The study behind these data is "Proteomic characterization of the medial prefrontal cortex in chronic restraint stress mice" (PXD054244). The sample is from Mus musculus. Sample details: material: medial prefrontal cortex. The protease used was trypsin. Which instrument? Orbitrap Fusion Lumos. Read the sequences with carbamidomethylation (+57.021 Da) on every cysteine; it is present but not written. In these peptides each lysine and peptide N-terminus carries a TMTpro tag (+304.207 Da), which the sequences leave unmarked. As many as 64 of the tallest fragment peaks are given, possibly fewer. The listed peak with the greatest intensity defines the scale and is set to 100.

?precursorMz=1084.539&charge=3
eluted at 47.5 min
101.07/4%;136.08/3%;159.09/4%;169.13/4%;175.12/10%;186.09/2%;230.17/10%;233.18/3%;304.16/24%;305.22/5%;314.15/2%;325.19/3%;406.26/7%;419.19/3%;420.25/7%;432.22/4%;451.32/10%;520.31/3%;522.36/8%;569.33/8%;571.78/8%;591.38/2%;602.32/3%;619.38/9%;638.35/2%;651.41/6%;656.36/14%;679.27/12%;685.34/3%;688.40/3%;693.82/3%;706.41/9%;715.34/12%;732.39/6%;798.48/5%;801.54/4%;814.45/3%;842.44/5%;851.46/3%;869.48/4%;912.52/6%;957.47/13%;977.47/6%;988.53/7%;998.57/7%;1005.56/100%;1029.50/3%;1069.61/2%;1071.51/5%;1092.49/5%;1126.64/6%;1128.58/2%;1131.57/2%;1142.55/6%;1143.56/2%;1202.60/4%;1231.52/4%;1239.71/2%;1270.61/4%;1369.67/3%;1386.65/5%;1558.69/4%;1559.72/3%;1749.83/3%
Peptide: TYSWDNAQVLLVGNKCDMEDER
How sure: very strong
Molecular formula: C127[13C]14H221N33[15N]4O46S2 | Matched intensity: 33% | Bonds covered: 14 of 21 | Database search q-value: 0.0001 | Residues whose order the peaks leave open: L10-N14, K15-D17, M18-E19
Assigned peaks:
mz,ion
101.07,imm(Q)
136.08,imm(Y)
159.09,imm(W)
175.12,y1
304.16,y2
305.22,tag ion
314.15,internal-NAQ
406.26,b1
419.19,y3
569.33,b2
638.35,b3-H2O
656.36,b3
679.27,y5
693.82,y8 2+
814.45,a4
842.44,b4
957.47,b5
1071.51,b6
1142.55,b7
1270.61,b8
1369.67,b9
1386.65,y8